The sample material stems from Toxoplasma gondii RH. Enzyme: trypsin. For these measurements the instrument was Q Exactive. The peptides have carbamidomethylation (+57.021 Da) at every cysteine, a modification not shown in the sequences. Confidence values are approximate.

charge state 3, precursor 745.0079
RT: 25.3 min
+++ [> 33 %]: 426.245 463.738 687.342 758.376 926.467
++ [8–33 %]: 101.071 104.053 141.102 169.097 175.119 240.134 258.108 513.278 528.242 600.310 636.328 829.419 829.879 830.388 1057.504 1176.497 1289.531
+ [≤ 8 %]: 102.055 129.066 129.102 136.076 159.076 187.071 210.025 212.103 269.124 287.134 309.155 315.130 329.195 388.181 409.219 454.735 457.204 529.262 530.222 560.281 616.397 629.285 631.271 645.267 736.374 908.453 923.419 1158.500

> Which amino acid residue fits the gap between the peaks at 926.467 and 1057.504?
A gap of 131.037 fits methionine (M), residue mass 131.040.

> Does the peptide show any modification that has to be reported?
No, none to report.

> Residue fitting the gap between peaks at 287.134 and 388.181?
Spacing 101.047 -> threonine (T), residue mass 101.048.

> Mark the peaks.
101.071	imm Q
102.055	imm E
104.053	imm M
129.066	internal AG
141.102	internal PA-28
159.076	b2
169.097	internal PA
175.119	y1
187.071	internal GE
240.134	internal PAA
258.108	internal AGE
269.124	b3-18
287.134	b3
315.130	internal GAGE
329.195	y3
388.181	b4
409.219	y4-17
426.245	y4
454.735	y10-18^2
457.204	b5-18
463.738	y10^2
513.278	y5
528.242	b6-18
529.262	y11^2
600.310	y6
629.285	b7-18
687.342	y7
758.376	y8
829.419	y9
908.453	y10-18
923.419	y21^2
926.467	y10
1057.504	y11
1158.500	b14-18
1176.497	b14
1289.531	b15-18

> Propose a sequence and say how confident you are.
GTQTSATGSAGAGEMPAASSSPPGR (confident, 99%)